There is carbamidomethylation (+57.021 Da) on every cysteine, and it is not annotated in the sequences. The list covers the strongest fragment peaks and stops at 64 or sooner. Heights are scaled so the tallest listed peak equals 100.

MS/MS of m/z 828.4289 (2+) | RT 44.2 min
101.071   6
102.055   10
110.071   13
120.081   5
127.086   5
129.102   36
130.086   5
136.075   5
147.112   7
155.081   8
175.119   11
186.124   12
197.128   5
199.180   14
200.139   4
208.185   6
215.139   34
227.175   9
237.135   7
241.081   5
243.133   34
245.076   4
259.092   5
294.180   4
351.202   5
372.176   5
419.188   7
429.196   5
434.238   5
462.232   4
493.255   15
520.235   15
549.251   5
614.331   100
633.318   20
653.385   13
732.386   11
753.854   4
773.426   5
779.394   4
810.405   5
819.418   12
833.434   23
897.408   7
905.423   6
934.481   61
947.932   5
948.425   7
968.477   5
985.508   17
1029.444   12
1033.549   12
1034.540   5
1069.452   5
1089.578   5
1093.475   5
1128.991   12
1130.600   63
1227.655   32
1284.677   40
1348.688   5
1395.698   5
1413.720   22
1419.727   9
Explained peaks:
y3 +RED	419.19
y4 +T	520.24
y5 +L	633.32
y6 +V	732.39
y7 +T	833.43
y8 +T	934.48
y9 +V	1033.55
y10 +P	1130.60
y11 +P	1227.66
y11(2+)	614.33
y12 +G	1284.68
y13 +E	1413.72
b2 +LE	243.13
b3 +E	372.18
b4 +G	429.20
y2-18	245.08
y13-18	1395.70
a2	215.14
precursor-18(2+)	819.42
internal GP-28	127.09
internal GP	155.08
internal PV	197.13
internal EE-18	241.08
internal EE	259.09
internal PPV	294.18
internal GPPV	351.20
immonium E	102.06
Putative peptide: LEEGPPVTTVLTRED
How sure: confident, 99%
Formula: C71H118N18O27 | Error: +1.1 ppm | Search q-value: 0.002 | Source protein: Pyruvate dehydrogenase E1 component subunit alpha, somatic form, mitochondrial (PDHA1, P08559) | Species: Homo sapiens | Precursor neutral mass: 1654.843 Da

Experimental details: This sample is of Homo sapiens origin. Conditions of this sample: material: right atrium biopsy; clinical group: mitral valve regurgitation; fraction: 4. Enzyme used for proteolysis: trypsin. Spectra were acquired by HCD fragmentation; the instrument was Q Exactive.